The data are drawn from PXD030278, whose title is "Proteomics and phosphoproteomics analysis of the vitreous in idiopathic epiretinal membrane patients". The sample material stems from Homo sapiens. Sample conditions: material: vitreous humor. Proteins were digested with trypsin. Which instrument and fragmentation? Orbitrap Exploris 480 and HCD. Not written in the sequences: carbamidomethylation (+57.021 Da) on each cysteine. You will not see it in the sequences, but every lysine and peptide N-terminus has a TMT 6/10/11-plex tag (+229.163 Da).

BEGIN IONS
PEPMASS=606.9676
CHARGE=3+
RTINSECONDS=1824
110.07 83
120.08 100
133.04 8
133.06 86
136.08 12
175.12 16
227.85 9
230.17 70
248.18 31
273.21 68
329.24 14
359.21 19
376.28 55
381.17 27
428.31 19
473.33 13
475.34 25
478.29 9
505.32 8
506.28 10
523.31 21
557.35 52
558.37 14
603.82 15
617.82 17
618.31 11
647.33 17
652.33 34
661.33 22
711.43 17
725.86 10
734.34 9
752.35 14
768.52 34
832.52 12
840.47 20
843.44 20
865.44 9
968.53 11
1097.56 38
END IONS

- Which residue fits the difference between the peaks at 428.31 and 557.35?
  Measured gap 129.04 versus residue mass 129.04: a match to glutamate (E).

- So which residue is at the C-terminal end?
  That is asparagine (N).

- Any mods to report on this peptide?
  No, none.

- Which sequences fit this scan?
  VVEPGEQEHSFAFN - 99%

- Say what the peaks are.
  - 110.07: immonium H
- 120.08: immonium F
- 133.06: y1
- 230.17: intact tag
- 329.24: b1
- 428.31: b2
- 557.35: b3
- 617.82: b9^2+
- 652.33: b10-H2O^2+
- 661.33: b10^2+
- 711.43: b5
- 725.86: b11-H2O^2+
- 840.47: b6
- 968.53: b7
- 1097.56: b8